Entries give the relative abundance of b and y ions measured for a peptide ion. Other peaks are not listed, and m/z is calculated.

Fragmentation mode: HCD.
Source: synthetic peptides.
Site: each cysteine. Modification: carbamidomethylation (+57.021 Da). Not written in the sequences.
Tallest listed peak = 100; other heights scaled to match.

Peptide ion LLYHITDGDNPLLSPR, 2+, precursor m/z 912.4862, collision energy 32
175.1190 6 y1
227.1754 11 b2
272.1717 8 y2
359.2037 13 y3
472.2878 5 y4
527.2977 33 b4
640.3817 14 b5
682.4246 12 y6
717.8704 30 y13²⁺
741.4294 3 b6
796.4676 24 y7
799.4021 13 y14²⁺
855.9441 3 y15²⁺
911.4945 3 y8
968.5160 30 y9
1028.5048 3 b9
1083.5430 21 y10
1142.5476 5 b10
1184.5906 100 y11
1297.6747 58 y12
1434.7335 13 y13
1465.7686 3 b13
1597.7969 5 y14

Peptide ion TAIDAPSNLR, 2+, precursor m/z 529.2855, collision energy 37
173.0921 45 b2
175.1190 13 y1
286.1761 3 b3
288.2030 3 y2
293.6690 11 y5²⁺
329.1876 2 y6²⁺
401.2031 4 b4
402.2459 2 y3
472.2402 1 b5
489.2780 8 y4
569.2930 12 b6
586.3307 87 y5
657.3679 100 y6
772.3948 91 y7
885.4789 29 y8
956.5160 2 y9

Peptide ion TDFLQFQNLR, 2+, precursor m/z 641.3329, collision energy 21
175.1190 12 y1
217.0819 23 b2
288.2030 10 y2
364.1503 73 b3
402.2459 23 y3
403.2194 5 y6²⁺
459.7614 9 y7²⁺
477.2344 36 b4
530.3045 35 y4
533.2957 59 y8²⁺
590.8091 4 y9²⁺
605.2930 29 b5
677.3729 97 y5
752.3614 14 b6
805.4315 100 y6
880.4199 7 b7
918.5156 41 y7
994.4629 3 b8
1065.5840 17 y8
1107.5470 6 b9
1180.6110 1 y9

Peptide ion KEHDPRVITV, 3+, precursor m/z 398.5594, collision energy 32
110.0706 24 immonium H
118.0863 49 y1
198.1055 3 b3²⁺
219.1339 24 y2
255.6190 4 b4²⁺
258.1448 7 b2
342.7238 1 y6²⁺
382.1959 31 b6²⁺
395.2037 11 b3
431.7301 23 b7²⁺
488.2722 28 b8²⁺
510.2307 100 b4
538.7960 11 b9²⁺
684.4403 10 y6
763.3846 2 b6
862.4530 5 b7
975.5370 1 b8

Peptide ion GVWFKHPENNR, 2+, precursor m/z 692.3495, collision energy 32
175.1190 42 y1
343.1765 35 b3
383.6832 15 y6²⁺
403.2048 8 y3
447.7307 6 y7²⁺
490.2449 9 b4
521.2649 12 y8²⁺
532.2474 5 y4
614.3045 17 y9²⁺
629.3002 100 y5
766.3591 76 y6
894.4540 28 y7
1041.5225 16 y8

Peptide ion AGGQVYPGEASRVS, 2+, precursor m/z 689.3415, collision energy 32
129.0659 3 b2
186.0873 11 b3
205.1183 1 y2
314.1459 22 b4
361.2194 1 y3
401.7063 6 y8²⁺
413.2143 14 b5
448.2514 2 y4
483.2380 3 y9²⁺
519.2885 7 y5
576.2776 5 b6
587.2860 1 b12²⁺
648.3311 1 y6
673.3304 1 b7
705.3526 6 y7
802.4053 100 y8
859.3945 1 b9
930.4316 1 b10
965.4687 42 y9
1064.5371 13 y10
1192.5957 1 y11
1249.6172 1 y12

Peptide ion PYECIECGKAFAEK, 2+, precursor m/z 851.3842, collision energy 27
147.1128 25 y1
261.1234 60 b2
276.1554 22 y2
347.1925 42 y3
390.1660 79 b3
494.2609 23 y4
550.1966 52 b4
565.2980 39 y5
656.8049 23 y11²⁺
663.2807 30 b5
721.3262 91 y12²⁺
750.4145 25 y7
778.3314 14 b13²⁺
792.3232 39 b6
802.8578 61 y13²⁺
910.4451 53 y8
952.3539 20 b7
1039.4877 100 y9
1137.4703 19 b9
1152.5718 39 y10
1208.5074 25 b10
1312.6024 68 y11
1355.5759 18 b11
1426.6130 17 b12
1441.6450 58 y12
1604.7084 19 y13

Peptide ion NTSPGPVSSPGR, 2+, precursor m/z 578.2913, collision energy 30
175.1190 1 y1
216.0979 57 b2
303.1299 4 b3
329.1932 11 y3
350.1928 15 y7²⁺
378.7036 6 y8²⁺
416.2252 6 y4
427.2299 90 y9²⁺
470.7460 33 y10²⁺
503.2572 15 y5
699.3784 18 y7
756.3999 18 y8
853.4526 100 y9
940.4847 24 y10

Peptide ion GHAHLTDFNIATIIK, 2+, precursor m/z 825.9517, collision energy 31
147.1128 39 y1
195.0876 48 b2
260.1969 45 y2
266.1248 54 b3
373.2809 14 y3
403.1837 31 b4
474.3286 17 y4
497.2305 100 b9²⁺
516.2678 36 b5
545.3657 15 y5
553.7725 67 b10²⁺
589.2911 40 b11²⁺
639.8149 29 b12²⁺
693.3930 27 y12²⁺
728.9116 9 y13²⁺
732.3423 11 b7
919.5612 11 y8
993.4537 47 b9
1034.5880 12 y9
1106.5377 17 b10
1135.6357 44 y10
1177.5748 17 b11
1248.7198 40 y11
1278.6226 11 b12
1385.7787 19 y12
1456.8158 9 y13

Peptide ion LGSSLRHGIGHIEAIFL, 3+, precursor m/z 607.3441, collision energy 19
132.1019 16 y1
171.1128 1 b2
279.1703 31 y2
376.2141 1 b7²⁺
392.2544 1 y3
404.7249 1 b8²⁺
558.3071 2 b11²⁺
592.3341 1 y5
614.8491 2 b12²⁺
679.3704 3 b13²⁺
714.8890 23 b14²⁺
771.4310 100 b15²⁺
781.9437 1 y14²⁺
808.4424 2 b8
825.4597 1 y15²⁺
844.9652 53 b16²⁺
853.9705 3 y16²⁺
921.5265 1 b9
1115.6068 1 b11

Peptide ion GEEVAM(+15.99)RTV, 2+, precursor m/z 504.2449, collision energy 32
118.0863 2 y1
187.0713 87 b2
219.1339 3 y2
297.1574 8 y5²⁺
316.1139 47 b3
346.6916 4 y6²⁺
375.2350 14 y3
415.1823 4 b4
486.2195 2 b5
522.2704 25 y4
593.3076 100 y5
692.3760 42 y6
789.3560 1 b7
821.4186 26 y7
890.4036 1 b8